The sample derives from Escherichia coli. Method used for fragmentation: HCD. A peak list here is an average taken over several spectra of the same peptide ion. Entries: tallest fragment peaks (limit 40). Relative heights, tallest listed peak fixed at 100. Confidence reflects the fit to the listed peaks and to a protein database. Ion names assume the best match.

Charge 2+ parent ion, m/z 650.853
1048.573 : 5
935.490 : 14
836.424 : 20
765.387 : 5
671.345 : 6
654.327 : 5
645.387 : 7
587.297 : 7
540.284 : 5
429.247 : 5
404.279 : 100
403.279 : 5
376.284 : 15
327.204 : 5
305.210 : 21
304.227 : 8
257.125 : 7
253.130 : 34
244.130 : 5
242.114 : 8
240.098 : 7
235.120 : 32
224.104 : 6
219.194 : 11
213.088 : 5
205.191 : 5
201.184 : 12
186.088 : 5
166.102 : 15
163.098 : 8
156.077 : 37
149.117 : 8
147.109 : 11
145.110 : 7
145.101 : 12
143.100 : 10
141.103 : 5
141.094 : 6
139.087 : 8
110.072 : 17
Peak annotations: 156.077: y1 +H, 253.130: y2 +P, 404.279: b1 +[+304.2054]-V, 765.387: b5, 836.424: b6 +A, 935.490: b7 +V, 1048.573: b8 +L, 235.120: y2-H2O, 376.284: a1, 110.072: imm(H), 305.210: tag ion
Proposed sequence: [+304.2054]-VGSC[+57.0215]GAVLPH [confident]
Modified residues: an iTRAQ 8-plex tag on the N-terminus and carbamidomethylation on C4
Elemental formula: C49[13C]7H93N16[15N]O16S
Calculated monoisotopic mass: 1299.6912 Da
Backbone bonds with an ion: 6 of 9
Protein: Purine nucleoside phosphorylase DeoD-type (deoD, P0ABP8)
Protein's organism: Escherichia coli
Order not shown by the fragments: G2-G5